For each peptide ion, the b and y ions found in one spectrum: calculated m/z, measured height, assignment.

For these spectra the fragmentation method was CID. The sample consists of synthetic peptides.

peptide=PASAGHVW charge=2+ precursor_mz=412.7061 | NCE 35
169.097 [350] b2
205.097 [430] y1
256.129 [80] b3
261.127 [559] b6++
285.145 [20] y5++
304.166 [420] y2
310.661 [789] b7++
327.166 [50] b4
328.661 [10] y6++
364.180 [20] y7++
384.188 [30] b5
441.224 [20] y3
498.246 [120] y4
521.247 [729] b6
569.283 [130] y5
620.315 [579] b7
656.315 [999] y6
727.352 [250] y7

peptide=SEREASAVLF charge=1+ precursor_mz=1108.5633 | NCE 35
373.183 [71] b3
449.276 [10] y4
502.226 [122] b4
573.263 [71] b5
607.345 [20] y6
660.295 [61] b6
731.332 [143] b7
830.400 [377] b8
892.489 [999] y8
943.484 [714] b9
1021.531 [20] y9

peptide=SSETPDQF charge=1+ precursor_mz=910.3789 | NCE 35
294.145 [20] y2
405.162 [30] b4
409.172 [10] y3
506.225 [999] y4
607.272 [220] y5
617.241 [60] b6
736.315 [60] y6
745.300 [440] b7
823.347 [10] y7

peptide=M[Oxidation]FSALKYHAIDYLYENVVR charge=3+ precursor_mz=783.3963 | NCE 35
274.187 [48] y2
295.111 [169] b2
373.256 [48] y3
382.143 [72] b3
429.215 [36] b7++
446.748 [24] y7++
453.180 [48] b4
487.299 [481] y4
497.744 [132] b8++
528.280 [24] y8++
533.263 [421] b9++
566.264 [108] b5
585.793 [24] y9++
589.805 [193] b10++
616.341 [505] y5
647.318 [999] b11++
677.854 [24] y11++
694.359 [48] b6
728.850 [590] b12++
746.383 [132] y12++
779.405 [241] y6
827.915 [120] y13++
857.423 [84] b7
866.924 [313] b14++
892.489 [806] y7
931.445 [241] b15++
948.504 [229] y15++
984.023 [337] y16++
988.467 [96] b16++
994.482 [108] b8
1027.539 [782] y17++
1038.001 [253] b17++
1055.552 [590] y8
1065.519 [60] b9
1087.535 [241] b18++
1101.073 [36] y18++
1170.579 [710] y9
1178.603 [36] b10
1283.663 [241] y10
1293.630 [36] b11
1354.700 [120] y11
1491.759 [12] y12

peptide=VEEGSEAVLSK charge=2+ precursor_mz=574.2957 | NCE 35
229.118 [280] b2
234.145 [60] y2
347.229 [140] y3
358.161 [60] b3
415.182 [20] b4
446.297 [60] y4
460.240 [120] y9++
502.214 [20] b5
517.334 [70] y5
524.761 [50] y10++
631.257 [20] b6
646.377 [70] y6
702.294 [30] b7
733.409 [70] y7
790.430 [290] y8
801.362 [80] b8
914.447 [70] b9
919.473 [999] y9
1001.479 [10] b10
1048.516 [50] y10

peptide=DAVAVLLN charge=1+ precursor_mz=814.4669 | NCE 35
286.140 [10] b3
357.177 [50] b4
456.245 [150] b5
458.297 [30] y4
529.334 [30] y5
569.329 [430] b6
628.403 [20] y6
682.413 [999] b7

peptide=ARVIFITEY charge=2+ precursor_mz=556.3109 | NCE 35
182.081 [210] y1
228.146 [10] b2
294.187 [30] b5++
311.124 [110] y2
327.214 [20] b3
350.729 [10] b6++
401.253 [40] b7++
412.171 [549] y3
440.298 [260] b4
465.774 [390] b8++
525.255 [180] y4
587.366 [160] b5
672.324 [190] y5
700.450 [999] b6
785.408 [20] y6
801.498 [400] b7
884.476 [10] y7
930.541 [779] b8

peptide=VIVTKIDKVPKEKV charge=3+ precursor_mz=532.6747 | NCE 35
213.160 [70] b2
300.689 [50] y5++
312.228 [10] b3
350.224 [40] y6++
385.245 [10] b7++
413.276 [10] b4
414.271 [110] y7++
449.292 [20] b8++
471.785 [30] y8++
498.826 [80] b9++
503.319 [20] y4
592.374 [50] y10++
600.372 [180] y5
642.898 [110] y11++
675.921 [30] b12++
692.432 [999] y12++
699.440 [110] y6
739.969 [50] b13++
748.974 [240] y13++
769.482 [50] b7
827.535 [10] y7
897.577 [30] b8
996.645 [20] b9

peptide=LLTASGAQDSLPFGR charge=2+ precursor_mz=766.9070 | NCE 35
232.140 [10] y2
328.223 [20] b3
379.209 [20] y3
476.262 [999] y4
486.292 [20] b5
567.781 [30] y11++
589.346 [90] y5
603.299 [30] y12++
614.351 [30] b7
653.823 [190] y13++
676.378 [80] y6
710.365 [10] y14++
742.409 [50] b8
791.405 [130] y7
857.436 [50] b9
919.463 [140] y8
944.468 [50] b10
990.500 [70] y9
1047.522 [180] y10
1057.552 [360] b11
1134.554 [140] y11
1205.591 [60] y12
1301.674 [30] b13
1306.639 [50] y13
1358.695 [10] b14

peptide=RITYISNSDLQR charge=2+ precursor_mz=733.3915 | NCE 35
371.240 [20] b3
416.262 [579] y3
531.289 [20] y4
534.303 [40] b4
618.321 [80] y5
646.336 [10] b11++
647.388 [140] b5
655.341 [30] y11++
819.396 [90] y7
848.462 [50] b7
932.480 [60] y8
935.495 [30] b8
1050.521 [999] b9
1095.543 [50] y9
1163.605 [90] b10
1196.591 [100] y10
1291.664 [170] b11
1309.675 [110] y11